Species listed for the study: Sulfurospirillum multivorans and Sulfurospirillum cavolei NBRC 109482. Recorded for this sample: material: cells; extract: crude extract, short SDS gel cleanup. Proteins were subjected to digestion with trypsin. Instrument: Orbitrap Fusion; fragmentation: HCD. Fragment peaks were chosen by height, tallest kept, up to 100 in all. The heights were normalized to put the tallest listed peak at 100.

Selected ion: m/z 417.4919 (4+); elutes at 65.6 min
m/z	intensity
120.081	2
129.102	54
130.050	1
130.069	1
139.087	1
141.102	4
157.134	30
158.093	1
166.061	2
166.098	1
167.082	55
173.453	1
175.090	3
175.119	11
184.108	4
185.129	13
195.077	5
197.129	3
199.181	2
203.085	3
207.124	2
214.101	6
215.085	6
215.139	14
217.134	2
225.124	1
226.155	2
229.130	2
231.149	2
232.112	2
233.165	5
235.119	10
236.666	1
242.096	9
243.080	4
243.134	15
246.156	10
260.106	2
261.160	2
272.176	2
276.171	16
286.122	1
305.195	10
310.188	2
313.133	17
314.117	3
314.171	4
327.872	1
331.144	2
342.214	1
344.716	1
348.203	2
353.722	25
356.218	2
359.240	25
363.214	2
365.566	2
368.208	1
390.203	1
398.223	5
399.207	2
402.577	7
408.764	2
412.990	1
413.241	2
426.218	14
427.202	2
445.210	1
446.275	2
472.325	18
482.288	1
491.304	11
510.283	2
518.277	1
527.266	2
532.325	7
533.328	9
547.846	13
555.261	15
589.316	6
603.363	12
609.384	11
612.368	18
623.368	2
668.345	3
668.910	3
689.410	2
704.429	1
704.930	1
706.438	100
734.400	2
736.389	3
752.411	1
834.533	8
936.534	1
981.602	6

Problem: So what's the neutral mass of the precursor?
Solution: Computed: 1665.938 Da. Method: (m/z − 1.00728) × 4.

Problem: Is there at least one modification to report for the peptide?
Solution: No, none.

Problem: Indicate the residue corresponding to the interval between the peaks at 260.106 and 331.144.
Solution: Gap 71.038: alanine (A), residue mass 71.037.

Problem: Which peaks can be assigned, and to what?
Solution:
mz,ion
175.119,y1
246.156,y2
359.240,y3
472.325,y4
236.666,y4++
609.384,y5
305.195,y5++
706.438,y6
353.722,y6++
834.533,y7
981.602,y8
491.304,y8++
327.872,y8+++
547.846,y9++
365.566,y9+++
612.368,y10++
668.910,y11++
446.275,y11+++
704.429,y12++
260.106,b2
331.144,b3
158.093,y1-NH3
229.130,y2-NH3
342.214,y3-NH3
689.410,y6-NH3
603.363,y10-H2O++
242.096,b2-H2O
243.080,b2-NH3
313.133,b3-H2O
314.117,b3-NH3
426.218,b4-H2O
427.202,b4-NH3
555.261,b5-H2O
668.345,b6-H2O
589.316,b10-H2O++
232.112,a2
412.990,prec-H2O++++
413.241,prec-NH3++++
157.134,int. AL-CO
175.090,int. MA-CO
185.129,int. AL
203.085,int. MA
207.124,int. PH-CO
215.139,int. LE-CO
225.124,int. LE-H2O
226.155,int. KP
233.165,int. LF-CO
235.119,int. PH
243.134,int. LE
261.160,int. LF
276.171,int. FK
314.171,int. ALE
348.203,int. PHL
356.218,int. LEL
363.214,int. KPH
390.203,int. ELF
445.210,int. MALE
510.283,int. FKPH
532.325,int. PHLLA
120.081,F immonium
704.930,y12++ isotope

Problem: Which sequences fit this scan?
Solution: QMALELFKPHLLAR, probability 0.99